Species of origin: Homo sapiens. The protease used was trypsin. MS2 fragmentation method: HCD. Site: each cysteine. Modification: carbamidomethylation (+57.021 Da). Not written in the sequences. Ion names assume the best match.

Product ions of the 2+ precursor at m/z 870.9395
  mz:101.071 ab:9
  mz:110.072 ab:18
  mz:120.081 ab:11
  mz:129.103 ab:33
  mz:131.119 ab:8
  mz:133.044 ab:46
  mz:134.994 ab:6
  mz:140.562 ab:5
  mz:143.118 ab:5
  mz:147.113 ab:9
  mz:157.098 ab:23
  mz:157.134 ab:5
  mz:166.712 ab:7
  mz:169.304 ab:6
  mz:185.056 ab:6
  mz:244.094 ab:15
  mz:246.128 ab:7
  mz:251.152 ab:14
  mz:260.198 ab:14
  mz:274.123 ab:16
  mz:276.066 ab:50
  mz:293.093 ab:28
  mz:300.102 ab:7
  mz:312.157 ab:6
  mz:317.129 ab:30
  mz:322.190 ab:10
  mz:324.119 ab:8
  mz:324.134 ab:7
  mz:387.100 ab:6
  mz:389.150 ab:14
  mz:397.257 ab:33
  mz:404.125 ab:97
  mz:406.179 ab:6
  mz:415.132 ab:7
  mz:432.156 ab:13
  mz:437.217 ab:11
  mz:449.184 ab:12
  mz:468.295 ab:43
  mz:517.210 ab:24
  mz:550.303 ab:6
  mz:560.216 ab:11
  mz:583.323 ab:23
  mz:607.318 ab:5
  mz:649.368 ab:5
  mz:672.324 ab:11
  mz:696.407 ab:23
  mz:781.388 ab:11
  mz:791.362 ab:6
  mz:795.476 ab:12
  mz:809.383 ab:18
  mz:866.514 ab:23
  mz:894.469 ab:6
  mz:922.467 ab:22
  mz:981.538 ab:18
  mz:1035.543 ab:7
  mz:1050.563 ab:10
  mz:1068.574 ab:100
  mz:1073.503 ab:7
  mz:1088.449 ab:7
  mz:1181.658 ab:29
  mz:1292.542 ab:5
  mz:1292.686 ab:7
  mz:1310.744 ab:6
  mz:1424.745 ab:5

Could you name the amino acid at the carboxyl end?
Residue: lysine (K).

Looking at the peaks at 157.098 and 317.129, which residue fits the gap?
Observed 160.031, residue mass 160.031, matched to cysteine (C) with carbamidomethylation.

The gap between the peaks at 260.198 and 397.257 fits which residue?
Spacing 137.059 -> histidine (H), residue mass 137.059.

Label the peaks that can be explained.
  101.071 imm(Q)
  110.072 imm(H)
  129.103 a1
  133.044 imm(C(cam))
  147.113 y1
  157.098 b1
  244.094 internal-DQ
  251.152 internal-HL
  260.198 y2
  276.066 internal-CD
  317.129 b2
  322.190 internal-AHL
  324.134 internal-DAH
  397.257 y3
  404.125 internal-CDQ
  432.156 b3
  437.217 internal-LDAH
  468.295 y4
  517.210 internal-CDQI
  560.216 b4
  583.323 y5
  696.407 y6
  795.476 y7
  866.514 y8
  981.538 y9
  1050.563 y10-H2O
  1068.574 y10
  1181.658 y11
  1292.686 y12-NH3
  1424.745 y13

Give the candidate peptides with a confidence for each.
(carb)-ICDQISDAVLDAHLK
Confidence: almost certain
Could also be: -

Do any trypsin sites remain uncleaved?
It has none.